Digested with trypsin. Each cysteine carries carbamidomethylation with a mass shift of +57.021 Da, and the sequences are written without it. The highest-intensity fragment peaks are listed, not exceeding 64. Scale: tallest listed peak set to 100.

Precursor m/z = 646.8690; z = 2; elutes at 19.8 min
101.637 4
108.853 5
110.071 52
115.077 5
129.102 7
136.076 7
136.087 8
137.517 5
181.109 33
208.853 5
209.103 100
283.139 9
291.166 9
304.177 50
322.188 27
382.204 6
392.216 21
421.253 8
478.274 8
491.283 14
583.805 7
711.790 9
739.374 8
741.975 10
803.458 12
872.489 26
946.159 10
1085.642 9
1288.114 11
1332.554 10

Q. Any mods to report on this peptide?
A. No, none to report.

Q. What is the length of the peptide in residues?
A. It has 14 residues.

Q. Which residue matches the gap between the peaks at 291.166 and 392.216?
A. A residue mass of 101.048, that of threonine (T), matches the observed gap of 101.050.

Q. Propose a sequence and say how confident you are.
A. HAIVGPGAVVTSGK - 0.99

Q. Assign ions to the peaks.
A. 110.07 [imm(H)], 129.10 [y1-H2O], 181.11 [a2], 209.10 [b2], 283.14 [GPGA internal], 291.17 [y3], 304.18 [b3-H2O], 322.19 [b3], 392.22 [y4], 421.25 [b4], 478.27 [b5], 491.28 [y5], 872.49 [y10]